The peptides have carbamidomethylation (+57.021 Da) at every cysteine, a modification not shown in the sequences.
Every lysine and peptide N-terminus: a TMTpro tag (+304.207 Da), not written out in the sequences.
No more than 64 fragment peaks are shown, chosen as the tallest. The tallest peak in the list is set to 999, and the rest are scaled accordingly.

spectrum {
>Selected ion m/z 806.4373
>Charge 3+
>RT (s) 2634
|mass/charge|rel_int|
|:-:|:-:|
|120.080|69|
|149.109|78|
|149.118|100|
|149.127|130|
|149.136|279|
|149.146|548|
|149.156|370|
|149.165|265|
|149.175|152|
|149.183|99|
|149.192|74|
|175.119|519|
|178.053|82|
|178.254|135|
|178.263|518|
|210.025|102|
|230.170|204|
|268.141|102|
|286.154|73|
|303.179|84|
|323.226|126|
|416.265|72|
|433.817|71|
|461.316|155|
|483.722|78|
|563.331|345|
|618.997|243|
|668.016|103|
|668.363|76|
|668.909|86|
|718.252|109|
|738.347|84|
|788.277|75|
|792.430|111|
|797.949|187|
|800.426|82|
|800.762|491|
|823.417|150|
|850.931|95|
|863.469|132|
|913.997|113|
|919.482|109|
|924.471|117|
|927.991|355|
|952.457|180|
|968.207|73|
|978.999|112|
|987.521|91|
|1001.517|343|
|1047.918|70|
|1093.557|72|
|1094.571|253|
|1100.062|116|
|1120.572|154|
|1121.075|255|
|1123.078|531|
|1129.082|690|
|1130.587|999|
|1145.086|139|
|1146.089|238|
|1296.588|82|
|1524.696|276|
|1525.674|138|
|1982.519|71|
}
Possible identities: {"RKPMSQEEMEFIQR": 0.99}
Mods: only the fixed ones | Chemical formula: C92[13C]14H175N25[15N]4O30S2 | Precursor error: +2.0 ppm | Matched intensity: 31% | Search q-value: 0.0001
Labelled peaks: 120.080: imm F; 175.119: y1; 286.154: y2-NH3; 303.179: y2; 416.265: y3; 461.316: b1; 563.331: y4; 668.909: b6²⁺; 797.949: b8²⁺; 800.426: parent-H2O³⁺; 800.762: parent-NH3³⁺; 823.417: y6; 863.469: b9²⁺; 919.482: b10-NH3²⁺; 927.991: b10²⁺; 952.457: y7; 978.999: y13²⁺; 1001.517: b11²⁺; 1296.588: y10; 1524.696: y12

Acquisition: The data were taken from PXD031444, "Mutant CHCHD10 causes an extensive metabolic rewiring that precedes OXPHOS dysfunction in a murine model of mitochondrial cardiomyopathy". Species sampled: Mus musculus. Recorded for this sample: material: heart. enzyme=trypsin. Peptides were fragmented with HCD and the spectra were recorded on Orbitrap Fusion Lumos.